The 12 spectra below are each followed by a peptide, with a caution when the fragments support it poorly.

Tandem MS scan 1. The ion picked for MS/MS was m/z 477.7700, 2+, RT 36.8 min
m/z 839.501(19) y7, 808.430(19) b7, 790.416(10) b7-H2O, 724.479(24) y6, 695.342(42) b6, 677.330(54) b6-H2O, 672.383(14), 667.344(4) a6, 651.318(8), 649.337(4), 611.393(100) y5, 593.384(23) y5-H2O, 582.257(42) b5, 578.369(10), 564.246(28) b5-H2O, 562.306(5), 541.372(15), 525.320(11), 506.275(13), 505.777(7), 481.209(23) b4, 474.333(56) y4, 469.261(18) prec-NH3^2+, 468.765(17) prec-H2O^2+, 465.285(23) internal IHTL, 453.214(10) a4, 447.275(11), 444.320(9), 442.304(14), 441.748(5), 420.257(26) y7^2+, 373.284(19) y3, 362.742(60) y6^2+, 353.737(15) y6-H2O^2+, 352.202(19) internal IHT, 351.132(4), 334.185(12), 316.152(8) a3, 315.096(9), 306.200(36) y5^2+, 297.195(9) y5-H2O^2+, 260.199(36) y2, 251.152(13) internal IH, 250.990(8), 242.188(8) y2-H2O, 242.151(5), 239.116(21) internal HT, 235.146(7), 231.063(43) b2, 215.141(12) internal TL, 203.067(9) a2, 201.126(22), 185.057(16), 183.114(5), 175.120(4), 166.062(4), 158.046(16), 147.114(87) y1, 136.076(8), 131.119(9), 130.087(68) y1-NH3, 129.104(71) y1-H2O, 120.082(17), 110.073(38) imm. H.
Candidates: {"N(deam)DIHTLLK": "very high, 99%"}
PTMs: deamidation on N1; Residues whose order the peaks leave open: none

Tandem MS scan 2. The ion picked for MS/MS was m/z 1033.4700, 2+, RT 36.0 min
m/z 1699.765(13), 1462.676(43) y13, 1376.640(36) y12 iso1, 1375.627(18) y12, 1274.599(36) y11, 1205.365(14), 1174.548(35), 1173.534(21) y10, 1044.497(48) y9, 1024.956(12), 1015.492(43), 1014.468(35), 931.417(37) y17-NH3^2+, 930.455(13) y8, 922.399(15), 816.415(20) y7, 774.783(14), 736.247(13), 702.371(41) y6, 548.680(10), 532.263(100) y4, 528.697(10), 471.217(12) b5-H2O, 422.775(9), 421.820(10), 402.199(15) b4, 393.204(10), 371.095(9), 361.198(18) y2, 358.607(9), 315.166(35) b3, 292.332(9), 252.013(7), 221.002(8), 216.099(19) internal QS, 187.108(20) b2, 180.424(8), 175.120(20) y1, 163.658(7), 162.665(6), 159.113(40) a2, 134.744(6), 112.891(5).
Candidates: {"SVQSSNSTTENNNGLGNWR selected as M+1": "high, 90%"}
PTMs: none; Residues whose order the peaks leave open: S1-V2, S5-N6, G14-L15, G16-N17

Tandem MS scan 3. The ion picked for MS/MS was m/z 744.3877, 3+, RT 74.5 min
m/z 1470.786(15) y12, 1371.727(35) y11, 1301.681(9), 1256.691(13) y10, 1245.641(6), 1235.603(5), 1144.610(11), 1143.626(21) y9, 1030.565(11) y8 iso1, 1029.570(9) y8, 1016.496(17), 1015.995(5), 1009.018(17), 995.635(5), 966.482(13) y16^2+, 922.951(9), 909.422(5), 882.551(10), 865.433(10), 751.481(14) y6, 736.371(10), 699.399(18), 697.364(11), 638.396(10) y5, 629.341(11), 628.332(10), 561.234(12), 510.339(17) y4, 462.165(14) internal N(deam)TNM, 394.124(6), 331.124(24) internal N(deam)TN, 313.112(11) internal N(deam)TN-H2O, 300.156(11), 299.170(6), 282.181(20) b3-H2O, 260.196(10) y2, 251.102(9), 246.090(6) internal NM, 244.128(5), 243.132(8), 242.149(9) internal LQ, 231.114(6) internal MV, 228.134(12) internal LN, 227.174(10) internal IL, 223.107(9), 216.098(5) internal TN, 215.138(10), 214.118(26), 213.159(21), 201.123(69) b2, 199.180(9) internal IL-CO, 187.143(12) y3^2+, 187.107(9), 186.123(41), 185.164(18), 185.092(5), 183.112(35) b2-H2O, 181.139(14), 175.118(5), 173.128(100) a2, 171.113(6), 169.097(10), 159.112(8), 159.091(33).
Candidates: {"VTVN(deam)TNMVDLNDYLQHILK": "low, 50%", "VTVNTN(deam)MVDLNDYLQHILK": "very low, 30%", "VTVNTNMVDLNDYLQHILK selected as M+1": "very low, 10%"}

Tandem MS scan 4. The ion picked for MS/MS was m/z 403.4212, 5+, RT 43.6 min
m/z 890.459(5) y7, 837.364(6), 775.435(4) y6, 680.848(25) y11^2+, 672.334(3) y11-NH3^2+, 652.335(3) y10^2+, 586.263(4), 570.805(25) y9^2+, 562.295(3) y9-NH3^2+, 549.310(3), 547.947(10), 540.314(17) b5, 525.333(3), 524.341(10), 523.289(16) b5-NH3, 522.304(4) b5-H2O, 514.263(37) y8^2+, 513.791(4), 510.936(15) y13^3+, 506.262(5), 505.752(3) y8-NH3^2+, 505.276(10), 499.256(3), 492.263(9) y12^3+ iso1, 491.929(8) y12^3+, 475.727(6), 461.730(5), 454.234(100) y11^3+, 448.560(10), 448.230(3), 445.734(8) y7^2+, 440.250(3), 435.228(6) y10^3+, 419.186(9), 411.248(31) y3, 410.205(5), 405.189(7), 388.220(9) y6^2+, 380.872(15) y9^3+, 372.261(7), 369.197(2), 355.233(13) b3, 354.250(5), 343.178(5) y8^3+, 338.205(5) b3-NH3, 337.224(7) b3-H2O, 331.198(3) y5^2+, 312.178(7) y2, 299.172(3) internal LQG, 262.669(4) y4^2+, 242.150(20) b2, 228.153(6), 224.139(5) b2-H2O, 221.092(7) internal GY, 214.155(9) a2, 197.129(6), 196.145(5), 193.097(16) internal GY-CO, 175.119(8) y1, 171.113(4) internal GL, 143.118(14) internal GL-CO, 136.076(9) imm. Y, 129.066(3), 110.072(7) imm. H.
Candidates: {"QILQGLGYLHDNHIVHR": "very high, 99%"}
PTMs: none; Residues whose order the peaks leave open: Q1-I2

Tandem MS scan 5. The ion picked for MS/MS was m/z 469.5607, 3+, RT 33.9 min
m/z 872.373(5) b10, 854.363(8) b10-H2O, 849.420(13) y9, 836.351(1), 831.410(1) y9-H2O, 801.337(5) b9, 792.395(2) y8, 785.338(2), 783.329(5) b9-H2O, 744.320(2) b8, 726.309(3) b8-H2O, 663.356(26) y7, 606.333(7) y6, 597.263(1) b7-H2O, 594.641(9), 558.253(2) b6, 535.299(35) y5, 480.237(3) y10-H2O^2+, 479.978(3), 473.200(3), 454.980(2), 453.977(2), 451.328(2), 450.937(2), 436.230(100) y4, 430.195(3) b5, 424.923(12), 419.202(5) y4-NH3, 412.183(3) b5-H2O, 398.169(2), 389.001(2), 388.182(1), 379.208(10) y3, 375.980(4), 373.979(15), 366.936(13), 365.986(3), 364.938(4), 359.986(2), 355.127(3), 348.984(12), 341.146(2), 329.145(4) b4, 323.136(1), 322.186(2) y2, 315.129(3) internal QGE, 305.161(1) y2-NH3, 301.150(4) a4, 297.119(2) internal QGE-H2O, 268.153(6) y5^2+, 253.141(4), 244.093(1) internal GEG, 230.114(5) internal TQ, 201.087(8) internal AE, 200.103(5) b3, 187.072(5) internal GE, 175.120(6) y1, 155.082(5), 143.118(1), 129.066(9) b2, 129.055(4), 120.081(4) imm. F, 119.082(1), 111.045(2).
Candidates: {"GAAETQGEGAVGGFR": "very high, 99%"}
PTMs: none; Residues whose order the peaks leave open: G1-A2

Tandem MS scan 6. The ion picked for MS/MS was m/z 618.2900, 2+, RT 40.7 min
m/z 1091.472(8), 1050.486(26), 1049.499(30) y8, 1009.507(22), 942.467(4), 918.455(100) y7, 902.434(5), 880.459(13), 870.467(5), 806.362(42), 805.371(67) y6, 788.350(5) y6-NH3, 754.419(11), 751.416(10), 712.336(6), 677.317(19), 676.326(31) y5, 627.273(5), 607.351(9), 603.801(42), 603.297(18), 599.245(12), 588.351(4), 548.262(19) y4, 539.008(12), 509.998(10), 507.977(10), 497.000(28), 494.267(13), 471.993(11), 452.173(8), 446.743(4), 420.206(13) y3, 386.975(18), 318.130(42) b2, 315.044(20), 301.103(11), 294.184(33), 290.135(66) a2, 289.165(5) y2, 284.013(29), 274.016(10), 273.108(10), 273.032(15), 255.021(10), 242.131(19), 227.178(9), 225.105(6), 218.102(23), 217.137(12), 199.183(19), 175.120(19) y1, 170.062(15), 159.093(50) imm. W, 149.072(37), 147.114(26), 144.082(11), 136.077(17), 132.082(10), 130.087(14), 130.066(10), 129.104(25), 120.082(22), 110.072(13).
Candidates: {"WMIEQQMNR": "very high, 99%"}
PTMs: none; Residues whose order the peaks leave open: none

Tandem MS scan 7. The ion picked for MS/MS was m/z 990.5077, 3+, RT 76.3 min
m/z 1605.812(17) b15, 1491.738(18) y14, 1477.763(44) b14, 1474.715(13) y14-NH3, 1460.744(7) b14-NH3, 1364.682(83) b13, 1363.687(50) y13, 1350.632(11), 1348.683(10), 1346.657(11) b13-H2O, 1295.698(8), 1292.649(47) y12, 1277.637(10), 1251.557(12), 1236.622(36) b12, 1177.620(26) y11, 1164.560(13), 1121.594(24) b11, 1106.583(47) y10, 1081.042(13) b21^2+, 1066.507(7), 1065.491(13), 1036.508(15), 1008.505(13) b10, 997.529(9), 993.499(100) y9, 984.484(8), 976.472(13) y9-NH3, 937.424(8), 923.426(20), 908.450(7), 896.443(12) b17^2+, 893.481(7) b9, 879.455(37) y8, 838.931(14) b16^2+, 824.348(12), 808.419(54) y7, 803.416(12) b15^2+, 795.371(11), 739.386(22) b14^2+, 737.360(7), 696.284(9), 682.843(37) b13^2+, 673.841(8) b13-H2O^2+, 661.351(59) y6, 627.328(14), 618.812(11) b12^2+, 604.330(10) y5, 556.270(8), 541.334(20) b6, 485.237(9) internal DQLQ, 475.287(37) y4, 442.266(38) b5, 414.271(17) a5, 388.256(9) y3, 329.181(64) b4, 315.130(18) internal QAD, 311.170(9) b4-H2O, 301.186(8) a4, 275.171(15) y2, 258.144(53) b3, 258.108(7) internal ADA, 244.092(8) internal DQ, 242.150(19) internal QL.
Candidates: {"SGLAIVSQHDLDQLQADAINAFGESLQK selected as M+1": "high, 90%"}
PTMs: none; Residues whose order the peaks leave open: S1-L3, S7-H9, Q27-K28

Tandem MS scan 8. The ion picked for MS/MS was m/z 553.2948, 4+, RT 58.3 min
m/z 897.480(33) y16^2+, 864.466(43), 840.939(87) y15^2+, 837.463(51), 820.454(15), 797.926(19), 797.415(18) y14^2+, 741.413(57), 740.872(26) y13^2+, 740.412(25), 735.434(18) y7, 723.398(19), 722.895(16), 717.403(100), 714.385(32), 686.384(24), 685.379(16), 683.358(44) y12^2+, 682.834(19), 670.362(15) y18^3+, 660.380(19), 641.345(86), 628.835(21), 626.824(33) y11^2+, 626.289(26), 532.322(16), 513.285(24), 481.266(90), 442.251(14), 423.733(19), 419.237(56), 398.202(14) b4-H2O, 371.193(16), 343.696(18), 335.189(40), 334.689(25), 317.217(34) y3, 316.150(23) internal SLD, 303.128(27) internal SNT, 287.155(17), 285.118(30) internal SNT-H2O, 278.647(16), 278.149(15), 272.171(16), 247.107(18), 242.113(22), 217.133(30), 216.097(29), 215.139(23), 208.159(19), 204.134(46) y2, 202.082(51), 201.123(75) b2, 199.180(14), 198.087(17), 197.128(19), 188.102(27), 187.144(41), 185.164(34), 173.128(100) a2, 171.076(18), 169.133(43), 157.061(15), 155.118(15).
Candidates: {"LSNTLSLDIHENHSFALLGK selected as M+1": "high, 85%"}
PTMs: none; Residues whose order the peaks leave open: L1-S2, N3-T4, H10-H13, S14-L17, G19-K20

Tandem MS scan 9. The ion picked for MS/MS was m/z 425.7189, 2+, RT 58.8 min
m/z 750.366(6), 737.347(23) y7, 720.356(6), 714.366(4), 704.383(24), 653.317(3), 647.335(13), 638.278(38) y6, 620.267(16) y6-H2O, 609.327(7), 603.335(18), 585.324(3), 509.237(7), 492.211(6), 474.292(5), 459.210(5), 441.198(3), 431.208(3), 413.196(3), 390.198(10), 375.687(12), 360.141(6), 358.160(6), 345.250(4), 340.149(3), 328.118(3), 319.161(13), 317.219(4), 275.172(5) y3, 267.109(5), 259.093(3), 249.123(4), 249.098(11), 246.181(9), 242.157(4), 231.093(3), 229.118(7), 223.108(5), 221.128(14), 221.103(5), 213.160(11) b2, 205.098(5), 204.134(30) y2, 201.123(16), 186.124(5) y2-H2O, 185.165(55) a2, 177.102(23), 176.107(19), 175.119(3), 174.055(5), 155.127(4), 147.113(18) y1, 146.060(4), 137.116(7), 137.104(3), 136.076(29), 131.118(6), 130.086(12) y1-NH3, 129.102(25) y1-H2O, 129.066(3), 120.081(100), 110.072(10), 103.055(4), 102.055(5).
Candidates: {"LVDTM(ox)AGK": "moderate, 75%"}

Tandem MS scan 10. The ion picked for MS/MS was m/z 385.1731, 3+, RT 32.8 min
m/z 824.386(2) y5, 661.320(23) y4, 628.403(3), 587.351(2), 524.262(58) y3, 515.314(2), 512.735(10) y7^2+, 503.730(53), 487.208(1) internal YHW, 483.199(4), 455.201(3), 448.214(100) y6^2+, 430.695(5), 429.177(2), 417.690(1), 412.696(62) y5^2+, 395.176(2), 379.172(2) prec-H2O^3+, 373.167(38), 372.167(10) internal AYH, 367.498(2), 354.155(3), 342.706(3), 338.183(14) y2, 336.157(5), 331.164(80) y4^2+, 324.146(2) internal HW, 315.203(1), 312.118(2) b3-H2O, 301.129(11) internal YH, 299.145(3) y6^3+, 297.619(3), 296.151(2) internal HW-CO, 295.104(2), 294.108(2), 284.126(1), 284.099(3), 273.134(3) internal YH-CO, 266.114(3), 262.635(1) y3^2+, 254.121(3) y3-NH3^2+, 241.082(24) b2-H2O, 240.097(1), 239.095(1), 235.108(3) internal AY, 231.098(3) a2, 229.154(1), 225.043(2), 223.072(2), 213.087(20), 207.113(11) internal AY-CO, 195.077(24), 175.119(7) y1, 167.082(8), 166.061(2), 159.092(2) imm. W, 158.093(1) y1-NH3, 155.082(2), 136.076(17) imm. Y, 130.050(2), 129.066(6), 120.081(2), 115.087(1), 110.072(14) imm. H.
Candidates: {"EQ(deam)AYHWYR": "very high, 99%"}
PTMs: deamidation on Q2; Residues whose order the peaks leave open: none

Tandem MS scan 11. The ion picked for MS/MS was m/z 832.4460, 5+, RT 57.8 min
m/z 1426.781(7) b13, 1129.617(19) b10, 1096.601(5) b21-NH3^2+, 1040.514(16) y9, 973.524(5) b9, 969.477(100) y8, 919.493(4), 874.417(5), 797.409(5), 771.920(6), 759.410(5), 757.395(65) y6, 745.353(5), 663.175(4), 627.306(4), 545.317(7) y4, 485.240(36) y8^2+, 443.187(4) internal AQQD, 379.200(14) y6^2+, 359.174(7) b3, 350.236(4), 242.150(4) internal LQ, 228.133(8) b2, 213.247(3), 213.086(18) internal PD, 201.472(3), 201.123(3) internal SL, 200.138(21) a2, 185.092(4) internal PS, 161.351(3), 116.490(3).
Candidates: {"NLMSLLMAVRPSLPESGLLSVLQIAQQDLAPDPDAWLR": "low, 60%"}

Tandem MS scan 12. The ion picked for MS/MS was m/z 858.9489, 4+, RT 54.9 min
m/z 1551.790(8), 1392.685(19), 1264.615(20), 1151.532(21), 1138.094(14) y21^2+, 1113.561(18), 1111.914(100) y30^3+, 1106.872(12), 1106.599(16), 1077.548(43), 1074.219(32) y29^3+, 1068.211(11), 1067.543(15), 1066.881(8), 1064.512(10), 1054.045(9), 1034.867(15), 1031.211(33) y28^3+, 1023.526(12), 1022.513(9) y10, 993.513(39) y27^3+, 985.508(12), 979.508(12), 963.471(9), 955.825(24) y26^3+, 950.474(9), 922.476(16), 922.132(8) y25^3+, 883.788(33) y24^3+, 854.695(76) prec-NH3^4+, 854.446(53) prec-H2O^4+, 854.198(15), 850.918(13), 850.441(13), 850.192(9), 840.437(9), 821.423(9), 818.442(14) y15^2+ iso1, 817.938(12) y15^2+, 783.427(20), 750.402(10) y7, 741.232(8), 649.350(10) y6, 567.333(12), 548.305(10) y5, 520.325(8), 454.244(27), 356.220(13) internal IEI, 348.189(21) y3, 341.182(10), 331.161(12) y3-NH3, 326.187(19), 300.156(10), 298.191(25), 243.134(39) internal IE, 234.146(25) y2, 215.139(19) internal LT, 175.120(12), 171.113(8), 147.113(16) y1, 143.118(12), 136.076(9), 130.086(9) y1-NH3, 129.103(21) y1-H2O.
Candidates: {"(ac)-GIEILTDMSRPVELSDRETLLNSATTSLNSK": "very high, 99%"}
PTMs: acetylation on the N-terminus; Residues whose order the peaks leave open: M8-R10, P11-D16, R17-L21, N22-A24, S27-L28

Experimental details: The sample material stems from Homo sapiens. Proteins were digested with trypsin. Fragmentation = HCD.